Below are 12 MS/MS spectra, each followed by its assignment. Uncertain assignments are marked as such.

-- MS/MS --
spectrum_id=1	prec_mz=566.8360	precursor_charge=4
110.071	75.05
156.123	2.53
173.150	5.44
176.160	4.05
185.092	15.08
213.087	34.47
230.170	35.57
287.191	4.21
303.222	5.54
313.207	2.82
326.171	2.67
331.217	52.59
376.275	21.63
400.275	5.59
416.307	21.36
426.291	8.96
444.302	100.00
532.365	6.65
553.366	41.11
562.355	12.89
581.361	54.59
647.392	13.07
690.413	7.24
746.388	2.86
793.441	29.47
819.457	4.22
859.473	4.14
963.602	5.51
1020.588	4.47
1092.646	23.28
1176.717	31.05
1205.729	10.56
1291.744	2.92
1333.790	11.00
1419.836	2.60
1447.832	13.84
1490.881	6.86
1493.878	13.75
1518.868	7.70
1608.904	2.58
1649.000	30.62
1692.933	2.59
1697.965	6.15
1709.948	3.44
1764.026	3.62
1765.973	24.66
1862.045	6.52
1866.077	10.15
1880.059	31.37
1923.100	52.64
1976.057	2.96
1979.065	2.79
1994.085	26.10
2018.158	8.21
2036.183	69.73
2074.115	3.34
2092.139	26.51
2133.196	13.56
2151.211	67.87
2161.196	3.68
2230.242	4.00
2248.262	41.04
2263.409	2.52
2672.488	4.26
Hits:
* [TMT6plex]-YVNK[TMT6plex]EIQNAVN[Deamidated]GVK[TMT6plex], favoured, 70%
Peak assignments: 230.170 cleaved tag, 376.275 y1, 532.365 y3, 647.392 y4, 963.602 b4, 1092.646 b5, 1205.729 b6, 1333.790 b7, 1419.836 a8, 1447.832 b8, 1490.881 a9, 1518.868 b9

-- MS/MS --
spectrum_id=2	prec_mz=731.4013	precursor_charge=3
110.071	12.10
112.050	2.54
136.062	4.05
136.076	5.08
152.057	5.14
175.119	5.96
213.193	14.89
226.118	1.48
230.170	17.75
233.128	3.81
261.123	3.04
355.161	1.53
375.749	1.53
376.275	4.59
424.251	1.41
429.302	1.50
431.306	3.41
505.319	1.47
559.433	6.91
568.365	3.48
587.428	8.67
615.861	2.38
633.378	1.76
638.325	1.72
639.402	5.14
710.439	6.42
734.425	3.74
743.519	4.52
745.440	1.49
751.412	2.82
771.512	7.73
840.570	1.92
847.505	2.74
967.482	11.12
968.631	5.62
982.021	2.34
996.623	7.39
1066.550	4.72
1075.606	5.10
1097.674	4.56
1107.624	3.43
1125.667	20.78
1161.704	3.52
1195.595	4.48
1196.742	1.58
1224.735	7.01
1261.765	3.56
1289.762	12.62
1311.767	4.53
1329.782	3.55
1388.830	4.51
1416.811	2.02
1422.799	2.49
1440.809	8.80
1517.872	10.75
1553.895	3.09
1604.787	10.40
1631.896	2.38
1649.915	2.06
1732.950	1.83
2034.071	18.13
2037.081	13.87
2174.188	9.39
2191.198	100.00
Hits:
* [TMT6plex]-K[TMT6plex]PSPQEVSELQATYR with an M+1 precursor, probable, 90%
Peak assignments: 136.076 immonium Y, 175.119 y1, 230.170 cleaved tag, 355.161 internal PQE, 559.433 a1, 587.428 b1, 638.325 y5, 743.519 a3, 751.412 y6, 771.512 b3, 967.482 y8, 968.631 a5, 996.623 b5, 1066.550 y9, 1097.674 a6, 1125.667 b6, 1195.595 y10, 1196.742 a7, 1224.735 b7, 1311.767 b8, 1422.799 b9-H2O, 1440.809 b9, 1553.895 b10, 1604.787 y14, 2191.198 p

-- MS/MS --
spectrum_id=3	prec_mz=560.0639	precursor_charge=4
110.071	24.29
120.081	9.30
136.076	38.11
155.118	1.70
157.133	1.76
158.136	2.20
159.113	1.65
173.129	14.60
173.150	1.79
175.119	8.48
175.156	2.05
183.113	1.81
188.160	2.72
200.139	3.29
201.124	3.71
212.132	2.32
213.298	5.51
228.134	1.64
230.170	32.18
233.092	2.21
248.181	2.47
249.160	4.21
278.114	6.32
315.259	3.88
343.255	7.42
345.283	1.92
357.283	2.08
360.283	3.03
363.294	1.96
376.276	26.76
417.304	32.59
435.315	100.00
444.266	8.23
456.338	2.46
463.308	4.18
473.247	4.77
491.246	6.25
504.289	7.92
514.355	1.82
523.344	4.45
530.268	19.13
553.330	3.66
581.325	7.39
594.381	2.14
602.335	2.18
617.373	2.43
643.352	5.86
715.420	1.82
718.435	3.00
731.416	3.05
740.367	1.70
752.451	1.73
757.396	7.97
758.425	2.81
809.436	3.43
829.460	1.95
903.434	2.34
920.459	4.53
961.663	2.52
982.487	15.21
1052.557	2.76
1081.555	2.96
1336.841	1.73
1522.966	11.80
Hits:
* [TMT6plex]-VDHLDGDVFHLTVPSK[TMT6plex], favoured, 75%
Peak assignments: 110.071 immonium H, 120.081 immonium F, 230.170 cleaved tag, 376.276 y1, 444.266 b2, 463.308 y2, 491.246 b7^2+, 553.330 a3, 581.325 b3, 809.436 b5

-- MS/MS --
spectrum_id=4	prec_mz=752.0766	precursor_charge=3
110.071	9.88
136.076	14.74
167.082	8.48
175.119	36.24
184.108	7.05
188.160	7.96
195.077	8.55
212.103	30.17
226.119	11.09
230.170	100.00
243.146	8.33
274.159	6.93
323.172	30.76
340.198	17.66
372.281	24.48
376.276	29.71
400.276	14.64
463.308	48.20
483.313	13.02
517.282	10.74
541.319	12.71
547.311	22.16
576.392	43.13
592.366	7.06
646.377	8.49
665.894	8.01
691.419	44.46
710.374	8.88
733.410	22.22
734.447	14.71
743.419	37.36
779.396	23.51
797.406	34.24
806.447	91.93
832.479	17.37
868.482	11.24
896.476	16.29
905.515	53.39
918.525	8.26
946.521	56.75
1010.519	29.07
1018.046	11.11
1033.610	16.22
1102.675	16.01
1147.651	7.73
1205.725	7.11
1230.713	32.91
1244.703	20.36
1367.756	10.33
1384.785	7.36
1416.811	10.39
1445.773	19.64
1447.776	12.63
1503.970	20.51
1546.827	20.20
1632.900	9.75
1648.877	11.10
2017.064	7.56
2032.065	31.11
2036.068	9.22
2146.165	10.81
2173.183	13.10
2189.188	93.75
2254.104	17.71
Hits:
* GLM[Oxidation]YSVNPNK[TMT6plex]VDDLSK[TMT6plex], favoured, 65%
* GLMYSVNP[Oxidation]NK[TMT6plex]VDDLSK[TMT6plex], outside chance, 25%
Localization is not certain.
Peak assignments (best match): 136.076 immonium Y, 230.170 cleaved tag, 376.276 y1, 463.308 y2, 576.392 y3, 691.419 y4, 806.447 y5, 905.515 y6, 1384.785 b11-CH4SO

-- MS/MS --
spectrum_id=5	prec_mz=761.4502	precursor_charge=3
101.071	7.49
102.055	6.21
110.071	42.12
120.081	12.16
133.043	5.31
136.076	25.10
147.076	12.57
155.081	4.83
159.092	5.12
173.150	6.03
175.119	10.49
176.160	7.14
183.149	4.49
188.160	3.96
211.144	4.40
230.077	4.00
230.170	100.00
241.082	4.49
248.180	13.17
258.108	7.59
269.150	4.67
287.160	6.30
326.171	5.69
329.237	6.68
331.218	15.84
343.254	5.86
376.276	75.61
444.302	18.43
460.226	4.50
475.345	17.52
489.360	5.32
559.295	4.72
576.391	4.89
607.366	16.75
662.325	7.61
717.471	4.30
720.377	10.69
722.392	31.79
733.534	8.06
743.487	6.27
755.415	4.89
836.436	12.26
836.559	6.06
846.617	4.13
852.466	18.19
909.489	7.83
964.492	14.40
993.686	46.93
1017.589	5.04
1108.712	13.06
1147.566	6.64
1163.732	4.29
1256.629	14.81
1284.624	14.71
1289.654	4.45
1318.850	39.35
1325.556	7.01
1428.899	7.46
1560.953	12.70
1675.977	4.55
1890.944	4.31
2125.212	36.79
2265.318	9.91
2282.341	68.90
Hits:
* [TMT6plex]-TLYN[Deamidated]NQPIDFLK[TMT6plex]K[TMT6plex], secure, 98%
Peak assignments: 101.071 immonium Q, 120.081 immonium F, 136.076 immonium Y, 230.170 cleaved tag, 326.171 internal PID, 331.218 b1, 376.276 y1, 444.302 b2, 607.366 b3, 722.392 b4, 733.534 y2, 836.436 b5, 846.617 y3, 964.492 b6, 993.686 y4, 1108.712 y5, 1289.654 b9, 1318.850 y7, 1428.899 y8-H2O, 1560.953 y9, 1675.977 y10, 2282.341 p

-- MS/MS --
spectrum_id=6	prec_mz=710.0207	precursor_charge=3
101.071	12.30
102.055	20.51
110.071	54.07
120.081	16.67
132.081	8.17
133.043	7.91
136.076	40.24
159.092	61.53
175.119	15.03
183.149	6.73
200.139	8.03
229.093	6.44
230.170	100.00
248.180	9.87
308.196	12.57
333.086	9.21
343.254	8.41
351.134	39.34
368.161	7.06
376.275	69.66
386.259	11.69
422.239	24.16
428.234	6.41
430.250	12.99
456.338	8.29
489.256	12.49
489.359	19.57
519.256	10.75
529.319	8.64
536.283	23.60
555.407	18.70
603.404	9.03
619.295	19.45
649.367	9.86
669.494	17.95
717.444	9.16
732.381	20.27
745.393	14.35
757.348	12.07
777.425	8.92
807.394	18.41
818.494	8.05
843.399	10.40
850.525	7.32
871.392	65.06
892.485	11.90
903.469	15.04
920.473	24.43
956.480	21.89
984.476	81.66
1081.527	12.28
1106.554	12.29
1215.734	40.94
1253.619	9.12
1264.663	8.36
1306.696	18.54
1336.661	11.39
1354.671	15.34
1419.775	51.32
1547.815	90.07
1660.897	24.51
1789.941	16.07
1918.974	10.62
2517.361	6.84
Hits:
* [TMT6plex]-M[Oxidation]DHQNIPPLNNLQWY, uncertain, 50%
* [TMT6plex]-MDH[Oxidation]QNIPPLNNLQWY, outside chance, 10%
Localization is not certain.
Peak assignments (best match): 101.071 immonium Q, 110.071 immonium H, 136.076 immonium Y, 159.092 immonium W, 230.170 cleaved tag, 308.196 internal IPP, 368.161 y2, 422.239 internal NIPP, 428.234 b2-CH4SO, 536.283 internal PPLNN, 649.367 internal PPLNNL, 757.348 b4, 807.394 b5-CH4SO, 843.399 a5, 871.392 b5, 920.473 b6-CH4SO, 956.480 a6, 984.476 b6, 1081.527 b7, 1354.671 y11-NH3

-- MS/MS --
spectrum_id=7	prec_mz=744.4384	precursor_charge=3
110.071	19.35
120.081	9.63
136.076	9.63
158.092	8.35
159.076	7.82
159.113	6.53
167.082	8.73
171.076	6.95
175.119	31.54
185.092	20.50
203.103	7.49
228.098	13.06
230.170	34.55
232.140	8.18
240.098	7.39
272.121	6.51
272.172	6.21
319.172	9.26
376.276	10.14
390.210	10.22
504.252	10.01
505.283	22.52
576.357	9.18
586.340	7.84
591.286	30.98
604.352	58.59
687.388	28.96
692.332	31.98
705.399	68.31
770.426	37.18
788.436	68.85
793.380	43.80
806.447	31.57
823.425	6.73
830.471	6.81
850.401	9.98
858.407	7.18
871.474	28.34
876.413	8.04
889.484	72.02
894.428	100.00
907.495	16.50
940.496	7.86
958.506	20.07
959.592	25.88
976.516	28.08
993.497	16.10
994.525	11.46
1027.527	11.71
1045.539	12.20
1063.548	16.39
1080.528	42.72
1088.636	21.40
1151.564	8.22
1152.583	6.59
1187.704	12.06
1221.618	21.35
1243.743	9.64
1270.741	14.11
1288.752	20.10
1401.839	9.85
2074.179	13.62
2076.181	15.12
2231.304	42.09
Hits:
* [TMT6plex]-TK[TMT6plex]GVDEVTIVN[Deamidated]ILTNR, favoured, 70%
* [TMT6plex]-TK[TMT6plex]GVDEVTIVNILTN[Deamidated]R, outside chance, 5%
Localization is not certain.
Peak assignments (best match): 158.092 y1-NH3, 175.119 y1, 230.170 cleaved tag, 390.210 y3, 830.471 y7, 959.592 b5, 1088.636 b6, 1187.704 b7, 1270.741 b8-H2O, 1288.752 b8, 1401.839 b9, 2231.304 p

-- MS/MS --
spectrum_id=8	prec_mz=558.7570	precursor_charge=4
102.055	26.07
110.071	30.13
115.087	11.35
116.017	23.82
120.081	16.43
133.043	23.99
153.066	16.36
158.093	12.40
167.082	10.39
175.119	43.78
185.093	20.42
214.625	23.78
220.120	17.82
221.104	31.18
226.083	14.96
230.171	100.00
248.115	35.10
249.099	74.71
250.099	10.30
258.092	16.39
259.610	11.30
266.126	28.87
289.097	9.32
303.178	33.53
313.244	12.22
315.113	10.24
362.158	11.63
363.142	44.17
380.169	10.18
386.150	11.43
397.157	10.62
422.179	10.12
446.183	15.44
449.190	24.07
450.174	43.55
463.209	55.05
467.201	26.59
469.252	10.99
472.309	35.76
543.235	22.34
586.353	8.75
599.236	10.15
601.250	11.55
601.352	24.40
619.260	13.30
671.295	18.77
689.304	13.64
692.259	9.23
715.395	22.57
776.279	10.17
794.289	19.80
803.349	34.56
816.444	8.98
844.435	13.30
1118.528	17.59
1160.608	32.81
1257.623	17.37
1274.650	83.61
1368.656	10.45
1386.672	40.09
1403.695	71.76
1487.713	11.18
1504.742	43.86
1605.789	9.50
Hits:
* QHNSC[Carbamidomethyl]TTENK[TMT6plex]NEPC[Carbamidomethyl]GAR, secure, 99%
Peak assignments: 102.055 immonium E, 110.071 immonium H, 133.043 immonium C(cam), 158.093 y1-NH3, 175.119 y1, 230.171 cleaved tag, 248.115 b2-H2O, 249.099 b2-NH3, 258.092 internal PC[Carbamidomethyl], 266.126 b2, 289.097 internal C[Carbamidomethyl]GA, 303.178 y3, 315.113 internal PC[Carbamidomethyl]G, 362.158 b3-H2O, 363.142 b3-NH3, 380.169 b3, 386.150 internal PC[Carbamidomethyl]GA, 446.183 y4-NH3, 449.190 b4-H2O, 450.174 b4-NH3, 463.209 y4, 467.201 b4, 472.309 internal NK[TMT6plex], 543.235 y5-NH3, 586.353 internal NK[TMT6plex]N, 601.352 internal ENK[TMT6plex], 671.295 y6-H2O, 689.304 y6, 715.395 internal ENK[TMT6plex]N, 803.349 y7, 1160.608 y8, 1257.623 y9-NH3, 1274.650 y9, 1386.672 y10-NH3, 1403.695 y10, 1487.713 y11-NH3, 1504.742 y11, 1605.789 y12

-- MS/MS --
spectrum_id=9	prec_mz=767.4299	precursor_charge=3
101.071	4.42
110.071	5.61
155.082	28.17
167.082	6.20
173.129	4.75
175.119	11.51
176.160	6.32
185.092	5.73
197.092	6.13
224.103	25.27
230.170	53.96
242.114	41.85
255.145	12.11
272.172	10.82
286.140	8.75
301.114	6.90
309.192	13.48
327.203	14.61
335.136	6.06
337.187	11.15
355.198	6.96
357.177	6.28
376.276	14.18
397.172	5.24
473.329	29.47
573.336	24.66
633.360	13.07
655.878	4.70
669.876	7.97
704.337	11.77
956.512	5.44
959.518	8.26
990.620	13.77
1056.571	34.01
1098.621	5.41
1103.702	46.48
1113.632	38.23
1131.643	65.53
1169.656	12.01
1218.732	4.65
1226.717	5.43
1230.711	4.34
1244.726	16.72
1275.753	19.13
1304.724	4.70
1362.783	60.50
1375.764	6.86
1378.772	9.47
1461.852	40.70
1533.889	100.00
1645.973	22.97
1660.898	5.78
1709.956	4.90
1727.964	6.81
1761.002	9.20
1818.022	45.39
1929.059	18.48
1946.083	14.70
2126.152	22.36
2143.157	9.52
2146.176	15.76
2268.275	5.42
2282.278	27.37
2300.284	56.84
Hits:
* GPSLQGDLAVSGDIK[TMT6plex]C[Carbamidomethyl]PK[TMT6plex], secure, 99%
Peak assignments: 101.071 immonium Q, 155.082 b2, 167.082 internal PS-H2O, 185.092 internal PS, 224.103 b3-H2O, 230.170 cleaved tag, 242.114 b3, 286.140 internal GDL, 301.114 internal QGD, 327.203 a4, 337.187 b4-H2O, 355.198 b4, 357.177 internal GDLA, 376.276 y1, 473.329 y2, 633.360 y3, 990.620 y4, 1103.702 y5, 1218.732 y6, 1275.753 y7, 1362.783 y8, 1461.852 y9, 1645.973 y11, 1761.002 y12, 1818.022 y13, 1929.059 y14-NH3, 1946.083 y14, 2300.284 p

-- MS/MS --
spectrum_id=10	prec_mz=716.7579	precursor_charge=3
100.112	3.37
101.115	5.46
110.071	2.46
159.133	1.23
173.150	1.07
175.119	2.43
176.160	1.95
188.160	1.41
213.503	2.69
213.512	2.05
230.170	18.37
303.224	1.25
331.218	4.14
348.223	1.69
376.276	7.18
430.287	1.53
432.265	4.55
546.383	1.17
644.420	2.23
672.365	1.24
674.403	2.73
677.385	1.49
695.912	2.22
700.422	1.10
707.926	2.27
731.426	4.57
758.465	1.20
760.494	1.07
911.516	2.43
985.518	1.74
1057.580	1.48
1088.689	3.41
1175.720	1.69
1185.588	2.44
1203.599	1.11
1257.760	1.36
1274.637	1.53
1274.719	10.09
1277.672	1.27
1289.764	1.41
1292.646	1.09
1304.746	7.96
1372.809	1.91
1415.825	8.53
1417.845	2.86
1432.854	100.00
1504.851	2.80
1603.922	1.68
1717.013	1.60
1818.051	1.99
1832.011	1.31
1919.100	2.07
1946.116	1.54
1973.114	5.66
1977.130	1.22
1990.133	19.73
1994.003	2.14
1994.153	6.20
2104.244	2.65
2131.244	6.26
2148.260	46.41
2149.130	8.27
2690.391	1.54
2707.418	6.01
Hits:
* [TMT6plex]-TTLVNTNSK[TMT6plex]GPSNK[TMT6plex], probable, 90%
Peak assignments: 230.170 cleaved tag, 303.224 a1, 331.218 b1, 376.276 y1, 432.265 b2, 644.420 b4, 674.403 y4, 695.912 y9^2+, 700.422 b9-H2O^2+, 731.426 y5, 758.465 b5, 1088.689 y6, 1175.720 y7, 1289.764 y8, 1372.809 y9-H2O, 1417.845 b9, 1504.851 y10, 1603.922 y11, 1717.013 y12, 1818.051 y13, 2148.260 p

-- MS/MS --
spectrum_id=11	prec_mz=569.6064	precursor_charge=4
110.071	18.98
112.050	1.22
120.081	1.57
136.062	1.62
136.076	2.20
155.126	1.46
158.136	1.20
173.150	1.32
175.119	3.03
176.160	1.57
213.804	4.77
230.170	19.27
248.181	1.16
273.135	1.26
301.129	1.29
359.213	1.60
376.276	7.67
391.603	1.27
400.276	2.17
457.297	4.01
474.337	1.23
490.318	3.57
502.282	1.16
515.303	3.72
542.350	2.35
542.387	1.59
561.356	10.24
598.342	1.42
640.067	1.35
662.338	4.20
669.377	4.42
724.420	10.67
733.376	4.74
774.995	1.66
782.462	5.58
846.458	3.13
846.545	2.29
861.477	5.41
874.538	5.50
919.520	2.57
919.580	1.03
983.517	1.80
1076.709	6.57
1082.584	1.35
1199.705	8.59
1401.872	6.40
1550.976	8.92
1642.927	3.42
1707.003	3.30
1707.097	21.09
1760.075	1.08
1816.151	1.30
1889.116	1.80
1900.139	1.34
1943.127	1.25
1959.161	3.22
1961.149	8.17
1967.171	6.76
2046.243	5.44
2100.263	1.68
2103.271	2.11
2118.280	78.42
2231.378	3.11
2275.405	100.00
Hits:
* [TMT6plex]-ETGK[TMT6plex]PLDETLK[TMT6plex]K[TMT6plex], probable, 85%
Peak assignments: 230.170 cleaved tag, 359.213 b1, 376.276 y1, 474.337 y4^2+, 846.545 a4, 874.538 b4, 1076.709 y5, 1199.705 b7, 1401.872 y8, 1816.151 y10, 1900.139 b11, 2275.405 p

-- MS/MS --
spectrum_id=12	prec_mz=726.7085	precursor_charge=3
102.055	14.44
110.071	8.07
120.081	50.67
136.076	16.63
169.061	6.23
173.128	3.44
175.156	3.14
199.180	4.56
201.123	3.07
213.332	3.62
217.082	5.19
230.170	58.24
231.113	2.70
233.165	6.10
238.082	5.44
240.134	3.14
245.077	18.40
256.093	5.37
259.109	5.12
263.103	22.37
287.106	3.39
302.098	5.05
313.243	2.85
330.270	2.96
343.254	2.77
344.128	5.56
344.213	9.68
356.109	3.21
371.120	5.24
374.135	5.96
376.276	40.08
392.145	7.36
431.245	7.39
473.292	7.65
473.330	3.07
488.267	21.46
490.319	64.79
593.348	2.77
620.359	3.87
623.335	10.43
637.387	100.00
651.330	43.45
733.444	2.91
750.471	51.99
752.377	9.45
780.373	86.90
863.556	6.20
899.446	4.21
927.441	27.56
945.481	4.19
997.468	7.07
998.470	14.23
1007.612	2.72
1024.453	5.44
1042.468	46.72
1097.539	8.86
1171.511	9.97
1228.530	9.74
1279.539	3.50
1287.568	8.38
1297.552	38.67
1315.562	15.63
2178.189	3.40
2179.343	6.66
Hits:
* [TMT6plex]-NSGYEFDEGSIIFNK[TMT6plex], secure, 99%
Peak assignments: 102.055 immonium E, 120.081 immonium F, 136.076 immonium Y, 173.128 internal SI-CO, 201.123 internal SI, 217.082 internal DE-CO, 230.170 cleaved tag, 245.077 internal DE, 263.103 internal FD, 302.098 internal DEG, 344.213 b1, 374.135 internal EFD-H2O, 376.276 y1, 392.145 internal EFD, 431.245 b2, 473.292 y2-NH3, 488.267 b3, 490.319 y2, 620.359 y3-NH3, 623.335 a4, 637.387 y3, 651.330 b4, 733.444 y4-NH3, 750.471 y4, 752.377 a5, 780.373 b5, 863.556 y5, 899.446 a6, 927.441 b6, 1007.612 y7, 1024.453 b7-H2O, 1042.468 b7, 1171.511 b8, 1228.530 b9, 1287.568 a10, 1297.552 b10-H2O, 1315.562 b10

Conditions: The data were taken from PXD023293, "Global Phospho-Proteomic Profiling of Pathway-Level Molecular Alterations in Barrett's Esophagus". The analysed material came from Homo sapiens. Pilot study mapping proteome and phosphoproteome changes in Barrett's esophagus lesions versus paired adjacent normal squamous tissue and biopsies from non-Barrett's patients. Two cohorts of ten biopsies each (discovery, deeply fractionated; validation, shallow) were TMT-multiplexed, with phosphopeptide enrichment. Proteins were subjected to digestion with trypsin. Spectrometer: Q Exactive HF-X. The software merged each recognised isotope cluster into one peak at charge 1.